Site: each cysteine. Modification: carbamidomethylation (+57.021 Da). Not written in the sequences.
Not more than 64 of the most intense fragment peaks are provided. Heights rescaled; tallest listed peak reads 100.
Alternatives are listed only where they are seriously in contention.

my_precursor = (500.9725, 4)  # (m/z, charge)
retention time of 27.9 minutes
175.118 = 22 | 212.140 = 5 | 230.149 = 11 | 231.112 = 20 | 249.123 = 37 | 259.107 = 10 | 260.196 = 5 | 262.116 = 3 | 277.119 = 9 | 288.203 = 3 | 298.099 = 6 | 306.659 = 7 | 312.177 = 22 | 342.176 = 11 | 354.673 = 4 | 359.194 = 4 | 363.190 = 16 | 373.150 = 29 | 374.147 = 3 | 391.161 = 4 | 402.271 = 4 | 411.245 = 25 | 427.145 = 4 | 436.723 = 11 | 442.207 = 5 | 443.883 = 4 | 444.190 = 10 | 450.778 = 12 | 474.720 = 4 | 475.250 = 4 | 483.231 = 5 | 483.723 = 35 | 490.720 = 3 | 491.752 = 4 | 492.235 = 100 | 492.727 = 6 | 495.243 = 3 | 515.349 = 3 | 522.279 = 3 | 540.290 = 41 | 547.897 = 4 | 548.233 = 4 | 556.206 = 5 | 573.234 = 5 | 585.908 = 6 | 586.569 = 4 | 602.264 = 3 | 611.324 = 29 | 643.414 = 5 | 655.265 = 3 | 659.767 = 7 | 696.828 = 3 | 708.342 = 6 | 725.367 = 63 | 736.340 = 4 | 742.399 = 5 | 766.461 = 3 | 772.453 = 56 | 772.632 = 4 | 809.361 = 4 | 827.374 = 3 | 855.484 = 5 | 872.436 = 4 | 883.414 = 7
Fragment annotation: y4 (475.25), y5++ +H (306.66), y6++ +A (342.18), b2 +HC (298.10), b3 +E (427.15), b9++ (602.26), b10++ +D (659.77), b13+++ +AHD (547.90), b14+++ +N (585.91), b13+++ isotope (548.23)
Putative IDs:
* HCELDQEKYDAHDNVK (confidence 0.90)
Molecular formula: C83H125N25O31S; Calculated mass: 1999.8694 Da; Precursor mass error: -4.2 ppm; Intensity explained: 7%; Backbone bonds with an ion: 8 of 15; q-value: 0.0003; Taxon: Cricetulus griseus
Further peaks fit a co-eluting peptide: EFNAEVHR/2 at m/z 501.24, with y1 (175.12), b2 (277.12), y2 (312.18), b3 (391.16), y3 (411.25), y4 (540.29), y5 (611.32), y6 (725.37), b7 (827.37), y7 (872.44)

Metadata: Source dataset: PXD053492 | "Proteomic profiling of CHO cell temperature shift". The material is from Cricetulus griseus. Sample conditions: strain: CHO-K1 (monoclonal antibody producing); material: cells; medium: SFM-II; treatment: temperature shift to 31 °C. For digestion, trypsin was used. Spectra were acquired by HCD fragmentation; the instrument was Orbitrap Eclipse.